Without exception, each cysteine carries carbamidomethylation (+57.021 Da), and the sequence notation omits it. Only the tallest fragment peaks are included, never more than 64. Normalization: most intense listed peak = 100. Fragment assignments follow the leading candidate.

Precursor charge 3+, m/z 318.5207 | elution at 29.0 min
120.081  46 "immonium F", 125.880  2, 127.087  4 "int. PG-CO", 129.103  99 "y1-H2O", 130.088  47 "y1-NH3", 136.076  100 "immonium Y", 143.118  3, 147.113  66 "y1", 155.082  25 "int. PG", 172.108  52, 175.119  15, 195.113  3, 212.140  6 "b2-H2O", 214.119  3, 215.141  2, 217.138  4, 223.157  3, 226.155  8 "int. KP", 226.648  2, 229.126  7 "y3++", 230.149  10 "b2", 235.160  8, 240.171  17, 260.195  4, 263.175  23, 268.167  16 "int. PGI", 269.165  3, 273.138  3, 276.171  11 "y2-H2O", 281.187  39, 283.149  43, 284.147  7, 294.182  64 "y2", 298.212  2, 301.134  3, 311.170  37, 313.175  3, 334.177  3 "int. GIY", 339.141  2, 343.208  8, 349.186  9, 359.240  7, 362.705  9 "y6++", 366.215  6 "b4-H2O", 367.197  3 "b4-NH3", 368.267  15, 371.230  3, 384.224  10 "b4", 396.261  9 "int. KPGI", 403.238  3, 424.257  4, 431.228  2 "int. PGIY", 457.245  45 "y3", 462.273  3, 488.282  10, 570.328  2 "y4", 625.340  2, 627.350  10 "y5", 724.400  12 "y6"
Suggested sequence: TKPGIYFK [0.99]
PTMs: none
Elemental formula: C47H72N10O11
Bonds covered: 6 of 7
Organism: Brucella abortus
Precursor neutral mass: 952.540 Da
Order not shown by the fragments: T1-K2

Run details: The sample was sourced from Brucella abortus. Experimental condition: strain: 104-M; material: cells. The peptides result from digestion with trypsin. Data were collected on Q Exactive.